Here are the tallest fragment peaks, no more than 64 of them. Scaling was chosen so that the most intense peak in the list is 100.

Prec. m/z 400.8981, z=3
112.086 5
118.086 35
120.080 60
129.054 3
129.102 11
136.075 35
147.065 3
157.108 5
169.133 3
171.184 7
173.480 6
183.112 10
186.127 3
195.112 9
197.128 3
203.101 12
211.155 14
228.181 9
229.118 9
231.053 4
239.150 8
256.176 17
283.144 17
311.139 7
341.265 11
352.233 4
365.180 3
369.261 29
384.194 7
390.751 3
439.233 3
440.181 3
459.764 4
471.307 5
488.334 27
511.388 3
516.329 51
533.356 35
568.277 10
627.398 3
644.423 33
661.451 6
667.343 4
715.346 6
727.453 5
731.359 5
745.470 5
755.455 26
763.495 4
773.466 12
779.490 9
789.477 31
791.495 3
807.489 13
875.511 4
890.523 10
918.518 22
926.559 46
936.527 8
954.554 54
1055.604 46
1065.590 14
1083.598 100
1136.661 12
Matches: {"RVLFKYFEV": 0.99}
Modifications: none
Formula: C60H89N13O13
Error: +1.8 ppm
Backbone bonds with an ion: 7 of 8
Species: Homo sapiens
Precursor neutral mass: 1199.672 Da
Order taken from the database: R1-V2
Ions assigned: 118.086 (y(1)); 256.176 (b(2)); 369.261 (b(3)); 516.329 (b(4)); 644.423 (b(5)); 807.489 (b(6)); 954.554 (b(7)); 1083.598 (b(8)); 229.118 (y(2)-18); 667.343 (y(5)-18); 239.150 (b(2)-17); 120.080 (b(2)-17^2+); 352.233 (b(3)-17); 627.398 (b(5)-17); 789.477 (b(6)-18); 1065.590 (b(8)-18); 228.181 (a(2)); 341.265 (a(3)); 488.334 (a(4)); 779.490 (a(6)); 926.559 (a(7)); 1055.604 (a(8)); 283.144 (internal-YF-28); 311.139 (internal-YF); 439.233 (internal-FKY); 440.181 (internal-YFE); 568.277 (internal-KYFE); 112.086 (R-17 immonium); 136.075 (Y immonium)

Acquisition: The biological source of the sample is Homo sapiens. The study characterises the HLA class I immunopeptidome of an Ewing sarcoma cell line expressing HLA-A*02:01 to find presented epitopes of the tumour-associated antigen LOXHD1. Cells were analysed before and after interferon gamma exposure, and the eluted peptides were fractionated into pools before LC-MS. No protease step here; the peptides were measured undigested. Spectra from Orbitrap Fusion.